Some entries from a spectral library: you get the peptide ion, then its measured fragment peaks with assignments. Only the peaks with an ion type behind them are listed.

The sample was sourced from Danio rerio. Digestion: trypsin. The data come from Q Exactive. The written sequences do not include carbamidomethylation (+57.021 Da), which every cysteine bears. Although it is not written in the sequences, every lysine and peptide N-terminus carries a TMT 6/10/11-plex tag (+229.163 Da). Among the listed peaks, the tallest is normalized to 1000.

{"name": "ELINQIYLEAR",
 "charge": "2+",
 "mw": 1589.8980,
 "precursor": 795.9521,
 "MZ": [112.087, 136.076, 158.093, 175.119, 230.171, 243.108, 246.156, 331.218, 359.212, 444.302, 471.256, 472.297, 585.380, 699.422, 799.489, 827.482],
 "I": [70, 263, 114, 580, 1000, 124, 574, 310, 676, 116, 88, 607, 456, 381, 113, 601],
 "annotation": ["imm. R-NH3", "imm. Y", "y1-NH3", "y1", "cleaved tag", "internal NQ", "y2", "a1", "b1", "a2", "y4-NH3", "b2", "b3", "b4", "a5", "b5"]}
Reliability: almost certain